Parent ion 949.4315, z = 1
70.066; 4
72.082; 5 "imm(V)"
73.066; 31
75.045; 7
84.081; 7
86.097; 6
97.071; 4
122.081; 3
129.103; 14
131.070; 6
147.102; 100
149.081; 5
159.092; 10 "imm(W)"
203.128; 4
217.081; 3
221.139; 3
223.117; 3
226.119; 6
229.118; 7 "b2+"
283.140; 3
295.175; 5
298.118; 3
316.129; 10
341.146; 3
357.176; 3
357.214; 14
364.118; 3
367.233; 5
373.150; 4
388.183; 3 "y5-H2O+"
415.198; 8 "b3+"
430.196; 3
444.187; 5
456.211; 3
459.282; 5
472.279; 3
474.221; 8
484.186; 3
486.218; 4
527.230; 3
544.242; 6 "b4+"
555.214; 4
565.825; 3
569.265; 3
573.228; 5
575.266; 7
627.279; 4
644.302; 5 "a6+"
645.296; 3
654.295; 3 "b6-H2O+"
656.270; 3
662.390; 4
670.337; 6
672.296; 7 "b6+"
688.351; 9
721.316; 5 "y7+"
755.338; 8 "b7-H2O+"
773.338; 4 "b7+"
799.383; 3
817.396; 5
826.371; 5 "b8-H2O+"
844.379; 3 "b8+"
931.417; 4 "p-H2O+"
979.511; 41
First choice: VEWEGATAS
Est. probability: 99%
Not ruled out: nothing close
Mods: none; Elemental formula: C41H60N10O16; Calculated monoisotopic mass: 948.4189 Da; Backbone bonds with an ion: 6 of 8; Source protein: Metal-response element-binding transcription factor 2 (MTF2, Q9Y483)

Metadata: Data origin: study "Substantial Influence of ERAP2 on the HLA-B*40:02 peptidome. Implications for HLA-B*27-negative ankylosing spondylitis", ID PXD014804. Sample from Homo sapiens. Sample conditions: strain: HMy2.C1R transfected with HLA-B*40:02; material: B lymphoblastoid cells; extract: HLA class I-bound peptides (W6/32 immunoaffinity, acid elution). Digestion: none; peptides measured without protease treatment. Precursors were fragmented using HCD; instrument: Q Exactive.